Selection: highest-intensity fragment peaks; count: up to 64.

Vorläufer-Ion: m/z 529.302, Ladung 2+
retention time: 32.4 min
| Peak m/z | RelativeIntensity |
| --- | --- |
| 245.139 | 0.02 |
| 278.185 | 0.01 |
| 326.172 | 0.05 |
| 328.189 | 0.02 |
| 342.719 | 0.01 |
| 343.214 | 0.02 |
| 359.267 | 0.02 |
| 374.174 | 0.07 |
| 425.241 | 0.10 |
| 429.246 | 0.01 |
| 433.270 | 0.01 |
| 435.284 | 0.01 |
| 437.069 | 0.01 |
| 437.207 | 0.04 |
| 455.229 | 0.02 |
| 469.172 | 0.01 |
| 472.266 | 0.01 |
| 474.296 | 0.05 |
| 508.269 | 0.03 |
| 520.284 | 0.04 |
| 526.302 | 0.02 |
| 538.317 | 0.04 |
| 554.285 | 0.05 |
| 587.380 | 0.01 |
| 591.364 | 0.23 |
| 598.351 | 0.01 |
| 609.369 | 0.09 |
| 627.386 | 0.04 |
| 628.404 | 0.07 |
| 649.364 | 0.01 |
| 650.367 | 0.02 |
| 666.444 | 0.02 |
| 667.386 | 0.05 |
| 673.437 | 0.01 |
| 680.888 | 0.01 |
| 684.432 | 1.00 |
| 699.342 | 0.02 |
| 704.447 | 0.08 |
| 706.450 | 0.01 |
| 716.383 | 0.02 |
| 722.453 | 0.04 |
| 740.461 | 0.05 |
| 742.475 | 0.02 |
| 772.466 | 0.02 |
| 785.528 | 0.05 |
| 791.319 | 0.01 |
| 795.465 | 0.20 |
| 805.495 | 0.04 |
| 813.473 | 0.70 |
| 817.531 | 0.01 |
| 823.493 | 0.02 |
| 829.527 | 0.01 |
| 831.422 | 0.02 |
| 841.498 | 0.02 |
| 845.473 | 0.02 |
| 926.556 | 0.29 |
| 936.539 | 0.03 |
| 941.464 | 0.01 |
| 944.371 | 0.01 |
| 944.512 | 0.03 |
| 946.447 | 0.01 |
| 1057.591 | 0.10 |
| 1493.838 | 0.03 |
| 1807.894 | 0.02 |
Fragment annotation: 326.172 is internal PLD; 328.189 is internal LDV; 342.719 is y6++; 359.267 is y3; 374.174 is b3; 425.241 is internal PLDV; 474.296 is y4; 587.380 is y5; 684.432 is y6; 699.342 is b6; 795.465 is y7-H2O; 813.473 is y7; 926.556 is y8
Match: MLEPLDVIK (prob. 99%)
Modifications: none | Elemental formula: C48H84N10O14S | Calculated mass: 1056.5889 Da | Explained intensity: 61% | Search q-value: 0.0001 | Observed mass: 1056.589 Da

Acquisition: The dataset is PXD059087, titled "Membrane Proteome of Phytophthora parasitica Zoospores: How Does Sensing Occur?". Sampled organism(s): Phytophthora nicotianae. Experimental condition: material: zoospore flagella membrane fraction; time: zoospore stage; medium: V8 liquid medium, then 2% water agar for 7 days, zoospores released in water; extract: membrane-enriched (Mem-PER), SDS-PAGE gel band in-gel tryptic digest. Protease for the digest: trypsin. Tandem mass spectra were obtained on timsTOF Pro.